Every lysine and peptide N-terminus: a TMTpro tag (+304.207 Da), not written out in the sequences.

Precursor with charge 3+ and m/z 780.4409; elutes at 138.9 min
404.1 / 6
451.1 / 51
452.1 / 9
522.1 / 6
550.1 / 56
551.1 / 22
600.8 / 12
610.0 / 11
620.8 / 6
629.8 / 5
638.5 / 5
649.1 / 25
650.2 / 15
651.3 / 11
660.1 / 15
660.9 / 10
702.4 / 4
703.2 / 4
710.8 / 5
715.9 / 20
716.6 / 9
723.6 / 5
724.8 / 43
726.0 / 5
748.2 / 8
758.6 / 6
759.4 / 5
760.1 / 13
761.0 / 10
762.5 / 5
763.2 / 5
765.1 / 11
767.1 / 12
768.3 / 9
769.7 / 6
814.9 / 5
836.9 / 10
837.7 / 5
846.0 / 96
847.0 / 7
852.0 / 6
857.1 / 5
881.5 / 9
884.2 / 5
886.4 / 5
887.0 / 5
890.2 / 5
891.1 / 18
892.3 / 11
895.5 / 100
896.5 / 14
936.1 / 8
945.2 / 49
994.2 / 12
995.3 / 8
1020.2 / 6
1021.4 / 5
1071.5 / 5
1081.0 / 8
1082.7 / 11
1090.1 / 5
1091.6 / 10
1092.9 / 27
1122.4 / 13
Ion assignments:
mz,ion
895.5,b13(2+)
846.0,b12(2+)
550.1,y2
451.1,y1
945.2,b14(2+)
724.8,b10(2+)
649.1,y3
891.1,y5
660.1,b9(2+)
767.1,b4
994.2,b6
610.0,b8(2+)
892.3,y5 iso1
452.1,y1 iso1
995.3,b6 iso1
404.1,b1
629.8,y8(2+)
First choice: VFTDQVSHTELEVVK
Estimated probability: 99%
Modified residues: only the fixed ones | Molecular formula: C93[13C]14H173N21[15N]4O32 | Share of listed intensity explained: 57% | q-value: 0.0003 | Measured neutral mass: 2338.301 Da | Order taken from the database: F2-D4, Q5-V6, L11-E12

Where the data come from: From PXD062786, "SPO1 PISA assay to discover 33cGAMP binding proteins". This sample is of Bacillus phage SPO1 origin. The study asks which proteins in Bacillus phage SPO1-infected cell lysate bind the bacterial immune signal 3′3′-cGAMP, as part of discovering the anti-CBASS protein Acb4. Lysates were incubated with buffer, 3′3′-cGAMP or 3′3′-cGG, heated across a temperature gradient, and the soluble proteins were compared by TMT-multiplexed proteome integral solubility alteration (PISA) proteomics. Sample details: material: phage-infected cell lysate; extract: soluble protein after heat treatment (PISA); multiplexed conditions: buffer control, 3′3′-cGAMP 200 µM, 3′3′-cGG 200 µM; heat gradient 48–58 °C. The protease here was trypsin. Acquisition: CID on Orbitrap Eclipse. Fragment tolerance: 0.5 m/z.